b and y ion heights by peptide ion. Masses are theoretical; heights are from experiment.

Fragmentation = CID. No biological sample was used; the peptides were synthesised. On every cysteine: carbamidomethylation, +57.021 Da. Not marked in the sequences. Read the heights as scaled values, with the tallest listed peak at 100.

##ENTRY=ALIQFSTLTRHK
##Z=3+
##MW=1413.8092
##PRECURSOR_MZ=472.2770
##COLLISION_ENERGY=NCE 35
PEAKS
147.113 (1) <y1>;
185.128 (7) <b2>;
284.172 (1) <y2>;
298.213 (2) <b3>;
327.706 (1) <y5(2+)>;
378.230 (1) <y6(2+)>;
421.746 (1) <y7(2+)>;
426.271 (1) <b4>;
440.273 (1) <y3>;
495.280 (6) <y8(2+)>;
541.320 (1) <y4>;
559.309 (16) <y9(2+)>;
573.340 (1) <b5>;
615.851 (100) <y10(2+)>;
634.859 (1) <b11(2+)>;
654.405 (1) <y5>;
660.372 (1) <b6>;
672.393 (2) <y11(2+)>;
755.452 (1) <y6>;
761.419 (1) <b7>;
842.484 (1) <y7>;
874.503 (1) <b8>;
989.553 (1) <y8>;
1131.652 (1) <b10>

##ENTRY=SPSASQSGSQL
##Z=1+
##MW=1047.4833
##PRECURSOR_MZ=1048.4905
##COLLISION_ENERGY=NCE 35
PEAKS
343.161 (5) <b4>;
347.193 (2) <y3>;
404.214 (2) <y4>;
430.193 (5) <b5>;
491.246 (13) <y5>;
558.252 (33) <b6>;
619.305 (18) <y6>;
645.284 (25) <b7>;
702.305 (16) <b8>;
706.337 (38) <y7>;
777.374 (17) <y8>;
789.337 (25) <b9>;
864.406 (38) <y9>;
917.396 (100) <b10>;
961.458 (7) <y10>

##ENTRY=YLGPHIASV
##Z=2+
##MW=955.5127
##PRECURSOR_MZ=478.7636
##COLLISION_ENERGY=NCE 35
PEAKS
205.118 (8) <y2>;
276.155 (3) <y3>;
277.155 (43) <b2>;
312.179 (1) <y6(2+)>;
334.176 (3) <b3>;
340.690 (4) <y7(2+)>;
341.190 (4) <b6(2+)>;
376.708 (1) <b7(2+)>;
389.239 (2) <y4>;
397.232 (4) <y8(2+)>;
420.224 (19) <b8(2+)>;
431.229 (1) <b4>;
526.298 (2) <y5>;
568.288 (4) <b5>;
623.351 (4) <y6>;
680.373 (100) <y7>;
681.372 (40) <b6>;
752.409 (17) <b7>;
793.457 (3) <y8>;
839.441 (14) <b8>

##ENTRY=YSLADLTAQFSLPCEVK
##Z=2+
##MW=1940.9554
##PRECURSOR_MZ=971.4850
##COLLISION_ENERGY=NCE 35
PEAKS
364.187 (1) <b3>;
375.224 (1) <y3>;
435.224 (1) <b4>;
490.250 (1) <y8(2+)>;
535.254 (2) <y4>;
550.251 (2) <b5>;
554.279 (1) <y9(2+)>;
632.307 (100) <y5>;
640.321 (1) <y11(2+)>;
663.335 (3) <b6>;
696.863 (1) <y12(2+)>;
745.391 (19) <y6>;
754.377 (1) <y13(2+)>;
764.383 (5) <b7>;
789.895 (1) <y14(2+)>;
832.423 (27) <y7>;
835.420 (6) <b8>;
846.437 (2) <y15(2+)>;
889.953 (1) <y16(2+)>;
963.478 (2) <b9>;
979.492 (15) <y8>;
1107.550 (18) <y9>;
1110.547 (11) <b10>;
1178.587 (23) <y10>;
1197.579 (7) <b11>;
1279.635 (21) <y11>;
1310.663 (24) <b12>;
1392.719 (6) <y12>;
1407.715 (1) <b13>;
1507.746 (6) <y13>;
1567.746 (1) <b14>;
1578.783 (1) <y14>;
1696.789 (2) <b15>;
1778.899 (1) <y16>;
1795.857 (4) <b16>

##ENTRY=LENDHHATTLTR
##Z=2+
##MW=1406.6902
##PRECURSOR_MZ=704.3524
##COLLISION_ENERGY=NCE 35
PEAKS
243.134 (6) <b2>;
276.167 (3) <y2>;
331.695 (1) <y6(2+)>;
357.177 (1) <b3>;
373.664 (2) <b6(2+)>;
389.251 (5) <y3>;
400.225 (14) <y7(2+)>;
459.707 (8) <b8(2+)>;
468.754 (41) <y8(2+)>;
472.204 (15) <b4>;
490.298 (12) <y4>;
510.231 (1) <b9(2+)>;
526.268 (4) <y9(2+)>;
566.773 (2) <b10(2+)>;
583.289 (84) <y10(2+)>;
591.346 (45) <y5>;
609.263 (41) <b5>;
617.297 (5) <b11(2+)>;
647.810 (8) <y11(2+)>;
662.383 (74) <y6>;
746.322 (30) <b6>;
799.442 (100) <y7>;
817.359 (20) <b7>;
918.406 (7) <b8>;
936.501 (44) <y8>;
1019.454 (3) <b9>;
1051.528 (5) <y9>;
1132.538 (4) <b10>;
1165.571 (7) <y10>;
1233.586 (7) <b11>

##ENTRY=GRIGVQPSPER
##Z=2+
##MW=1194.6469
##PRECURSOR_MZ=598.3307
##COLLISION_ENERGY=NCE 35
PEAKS
175.119 (18) <y1>;
214.130 (13) <b2>;
242.156 (1) <b5(2+)>;
293.153 (2) <y5(2+)>;
304.162 (1) <y2>;
306.185 (1) <b6(2+)>;
327.214 (4) <b3>;
357.182 (1) <y6(2+)>;
384.235 (34) <b4>;
398.227 (5) <b8(2+)>;
401.214 (13) <y3>;
406.717 (1) <y7(2+)>;
435.227 (1) <y8(2+)>;
446.754 (1) <b9(2+)>;
483.304 (17) <b5>;
488.246 (6) <y4>;
491.769 (2) <y9(2+)>;
511.275 (1) <b10(2+)>;
569.820 (8) <y10(2+)>;
585.299 (100) <y5>;
611.362 (62) <b6>;
708.415 (4) <b7>;
713.358 (28) <y6>;
795.447 (53) <b8>;
812.426 (11) <y7>;
869.448 (42) <y8>;
892.500 (2) <b9>;
982.532 (55) <y9>;
1021.543 (99) <b10>

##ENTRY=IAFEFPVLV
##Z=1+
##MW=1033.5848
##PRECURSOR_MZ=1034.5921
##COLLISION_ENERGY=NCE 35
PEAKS
332.197 (1) <b3>;
427.292 (21) <y4>;
461.239 (1) <b4>;
574.360 (7) <y5>;
608.308 (9) <b5>;
703.403 (1) <y6>;
705.361 (9) <b6>;
804.429 (29) <b7>;
850.471 (4) <y7>;
917.513 (100) <b8>;
921.508 (1) <y8>

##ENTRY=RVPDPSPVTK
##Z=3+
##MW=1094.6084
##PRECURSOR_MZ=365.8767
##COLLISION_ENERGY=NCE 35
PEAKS
147.113 (4) <y1>;
174.118 (1) <y3(2+)>;
177.118 (4) <b3(2+)>;
222.644 (57) <y4(2+)>;
234.632 (7) <b4(2+)>;
248.160 (1) <y2>;
256.177 (12) <b2>;
266.160 (2) <y5(2+)>;
283.158 (10) <b5(2+)>;
314.687 (34) <y6(2+)>;
326.674 (100) <b6(2+)>;
347.229 (4) <y3>;
353.230 (1) <b3>;
372.200 (1) <y7(2+)>;
375.201 (1) <b7(2+)>;
420.727 (1) <y8(2+)>;
424.735 (4) <b8(2+)>;
444.282 (81) <y4>;
468.257 (34) <b4>;
470.261 (3) <y9(2+)>;
475.259 (14) <b9(2+)>;
531.314 (6) <y5>;
565.309 (2) <b5>;
628.366 (12) <y6>;
652.341 (20) <b6>

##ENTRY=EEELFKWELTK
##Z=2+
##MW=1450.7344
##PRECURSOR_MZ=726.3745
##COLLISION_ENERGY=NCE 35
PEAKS
248.160 (15) <y2>;
259.092 (5) <b2>;
338.687 (1) <y5(2+)>;
361.245 (24) <y3>;
388.135 (14) <b3>;
402.734 (1) <y6(2+)>;
476.269 (4) <y7(2+)>;
481.735 (1) <b7(2+)>;
490.287 (25) <y4>;
501.219 (8) <b4>;
532.811 (19) <y8(2+)>;
546.256 (1) <b8(2+)>;
597.332 (91) <y9(2+)>;
648.288 (12) <b5>;
653.322 (17) <b10(2+)>;
661.853 (39) <y10(2+)>;
676.366 (84) <y5>;
776.383 (3) <b6>;
804.461 (85) <y6>;
951.530 (100) <y7>;
962.462 (9) <b7>;
1064.614 (31) <y8>;
1091.504 (16) <b8>;
1193.656 (17) <y9>;
1204.589 (15) <b9>;
1305.636 (14) <b10>;
1322.699 (1) <y10>

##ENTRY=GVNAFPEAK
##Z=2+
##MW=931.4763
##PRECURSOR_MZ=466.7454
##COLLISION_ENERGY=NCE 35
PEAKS
147.113 (8) <y1>;
157.097 (10) <b2>;
218.150 (6) <y2>;
271.140 (13) <b3>;
296.160 (1) <y5(2+)>;
342.177 (32) <b4>;
347.193 (24) <y3>;
388.701 (100) <y7(2+)>;
438.235 (37) <y8(2+)>;
444.245 (61) <y4>;
489.246 (28) <b5>;
586.298 (5) <b6>;
591.314 (64) <y5>;
662.351 (31) <y6>;
715.341 (3) <b7>;
776.394 (66) <y7>;
786.378 (13) <b8>;
875.462 (1) <y8>